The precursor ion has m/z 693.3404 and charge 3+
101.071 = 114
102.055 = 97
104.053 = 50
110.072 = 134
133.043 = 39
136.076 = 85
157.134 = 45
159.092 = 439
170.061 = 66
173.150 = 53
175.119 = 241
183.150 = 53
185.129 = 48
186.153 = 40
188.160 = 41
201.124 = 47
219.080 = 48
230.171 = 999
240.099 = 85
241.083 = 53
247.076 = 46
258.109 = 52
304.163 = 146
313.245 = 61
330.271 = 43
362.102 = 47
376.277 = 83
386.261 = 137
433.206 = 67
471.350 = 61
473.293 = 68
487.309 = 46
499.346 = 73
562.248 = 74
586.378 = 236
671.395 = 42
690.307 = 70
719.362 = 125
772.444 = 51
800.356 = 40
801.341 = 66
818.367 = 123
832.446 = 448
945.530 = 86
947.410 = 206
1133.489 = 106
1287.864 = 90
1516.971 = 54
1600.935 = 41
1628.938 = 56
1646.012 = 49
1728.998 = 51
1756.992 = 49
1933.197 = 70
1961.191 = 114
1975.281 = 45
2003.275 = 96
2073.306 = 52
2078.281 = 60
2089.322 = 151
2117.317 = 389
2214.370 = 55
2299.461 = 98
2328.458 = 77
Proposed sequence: IK[TMT6plex]DMDLWEQQEEER (confident, 99%)
PTMs: a TMT 6/10/11-plex tag on K2 | Formula: C86[13C]4H141N22[15N]O31S | Error: +0.2 ppm | Explained intensity: 55% | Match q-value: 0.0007 | Protein match: Eukaryotic translation initiation factor 3 subunit A (EIF3A, Q14152) | Measured neutral mass: 2076.999 Da
Peak annotations:
ion	m/z
tag ion	230.171
b5	832.446
W immonium	159.092
y1	175.119
b3	586.378
y7	947.410
y2	304.163
int. K[TMT6plex]DMD	719.362
y6	818.367
Q immonium	101.071
y8	1133.489
E immonium	102.055
b6	945.530
y4	562.248
y5	690.307
y3	433.206
y6-NH3	801.341
b2	471.350
M immonium	104.053
int. DMD	362.102
y6-H2O	800.356

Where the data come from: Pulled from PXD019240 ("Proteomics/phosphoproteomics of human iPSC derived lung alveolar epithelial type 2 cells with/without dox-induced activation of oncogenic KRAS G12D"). Material from Homo sapiens was analysed. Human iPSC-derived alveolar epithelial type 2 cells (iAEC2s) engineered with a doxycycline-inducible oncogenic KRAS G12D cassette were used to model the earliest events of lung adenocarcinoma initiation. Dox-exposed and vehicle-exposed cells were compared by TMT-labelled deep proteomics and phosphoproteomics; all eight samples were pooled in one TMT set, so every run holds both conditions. Protein cleavage by trypsin. What were the spectra measured on? Q Exactive HF-X. Fragments with a clear isotope pattern were recalculated as singly charged ions.